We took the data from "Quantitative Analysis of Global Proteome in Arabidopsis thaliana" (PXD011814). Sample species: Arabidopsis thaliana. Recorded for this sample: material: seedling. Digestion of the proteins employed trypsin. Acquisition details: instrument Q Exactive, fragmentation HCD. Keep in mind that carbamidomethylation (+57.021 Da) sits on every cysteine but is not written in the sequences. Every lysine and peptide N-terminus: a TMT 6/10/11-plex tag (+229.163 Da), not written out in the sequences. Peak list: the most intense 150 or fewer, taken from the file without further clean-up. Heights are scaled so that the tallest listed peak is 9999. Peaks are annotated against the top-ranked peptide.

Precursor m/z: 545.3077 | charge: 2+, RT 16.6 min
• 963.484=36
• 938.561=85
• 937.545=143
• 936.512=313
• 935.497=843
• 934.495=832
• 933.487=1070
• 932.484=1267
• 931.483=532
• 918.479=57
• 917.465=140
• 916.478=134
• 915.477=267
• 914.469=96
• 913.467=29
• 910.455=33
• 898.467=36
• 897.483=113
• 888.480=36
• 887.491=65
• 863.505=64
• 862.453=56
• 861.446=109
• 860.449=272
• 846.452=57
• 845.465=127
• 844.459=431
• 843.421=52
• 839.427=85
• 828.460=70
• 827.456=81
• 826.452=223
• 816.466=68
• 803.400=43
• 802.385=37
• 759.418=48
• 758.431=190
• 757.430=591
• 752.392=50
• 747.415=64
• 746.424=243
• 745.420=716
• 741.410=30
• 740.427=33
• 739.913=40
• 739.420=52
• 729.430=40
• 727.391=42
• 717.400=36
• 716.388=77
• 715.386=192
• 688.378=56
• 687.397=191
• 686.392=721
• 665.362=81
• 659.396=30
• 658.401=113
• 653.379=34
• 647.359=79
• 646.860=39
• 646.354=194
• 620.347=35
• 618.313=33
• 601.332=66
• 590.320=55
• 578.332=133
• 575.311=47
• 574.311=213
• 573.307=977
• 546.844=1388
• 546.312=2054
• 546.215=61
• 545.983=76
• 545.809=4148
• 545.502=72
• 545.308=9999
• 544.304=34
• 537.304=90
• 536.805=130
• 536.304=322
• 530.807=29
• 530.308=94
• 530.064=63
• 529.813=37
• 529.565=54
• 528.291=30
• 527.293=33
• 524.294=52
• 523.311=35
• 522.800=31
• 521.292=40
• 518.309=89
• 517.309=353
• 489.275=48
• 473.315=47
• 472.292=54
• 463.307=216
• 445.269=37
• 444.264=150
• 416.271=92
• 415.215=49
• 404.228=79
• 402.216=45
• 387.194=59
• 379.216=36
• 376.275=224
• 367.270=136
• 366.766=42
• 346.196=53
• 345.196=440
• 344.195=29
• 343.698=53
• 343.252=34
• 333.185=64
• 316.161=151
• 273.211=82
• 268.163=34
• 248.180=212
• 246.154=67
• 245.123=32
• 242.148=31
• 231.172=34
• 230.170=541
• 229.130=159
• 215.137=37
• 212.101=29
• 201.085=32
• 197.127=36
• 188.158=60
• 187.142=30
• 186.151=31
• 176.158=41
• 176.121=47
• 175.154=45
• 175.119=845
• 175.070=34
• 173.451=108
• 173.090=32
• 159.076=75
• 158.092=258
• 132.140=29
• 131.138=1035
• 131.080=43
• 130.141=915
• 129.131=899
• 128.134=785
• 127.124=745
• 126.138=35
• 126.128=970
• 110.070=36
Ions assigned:
- 175.119: y1 +R
- 246.154: y2 +A
- 333.185: y3 +S
- 404.228: y4 +A
- 517.309: y5 +I
- 646.354: y6 +E
- 745.420: y7 +V
- 345.196: b1 +D
- 444.264: b2 +V
- 573.307: b3 +E
- 686.392: b4 +I
- 757.430: b5 +A
- 844.459: b6 +S
- 158.092: y1-NH3
- 229.130: y2-NH3
- 316.161: y3-NH3
- 387.194: y4-NH3
- 739.420: b5-H2O
- 826.452: b6-H2O
- 897.483: b7-H2O
- 416.271: a2
- 658.401: a4
- 729.430: a5
- 816.466: a6
- 536.304: parent-H2O²⁺
- 545.308: parent²⁺
- 131.080: int AS-CO
- 159.076: int AS
- 230.170: whole tag
- 126.128: tag reporter
- 127.124: tag reporter
- 128.134: tag reporter
- 129.131: tag reporter
- 130.141: tag reporter
- 131.138: tag reporter
- 132.140: tag reporter+i
- 176.121: y1+i
- 231.172: whole tag+i
- 445.269: b2+i
- 518.309: y5+i
- 536.805: parent-H2O²⁺+i
- 537.304: parent-H2O²⁺+2i
- 545.809: parent²⁺+i
- 546.312: parent²⁺+2i
- 574.311: b3+i
- 575.311: b3+2i
- 647.359: y6+i
- 687.397: b4+i
- 740.427: b5-H2O+i
- 746.424: y7+i
- 758.431: b5+i
- 827.456: b6-H2O+i
- 828.460: b6-H2O+2i
- 845.465: b6+i
First choice: DVEIASAR
Match confidence: very strong, 99%
Close rivals: n/a
Modified residues: only the fixed ones | Elemental formula: C43[13C]4H81N12[15N]O16 | Calculated mass: 1088.6029 Da | Mass error: -1.9 ppm | Matched intensity: 72% | Cleavages seen: 7 of 7 | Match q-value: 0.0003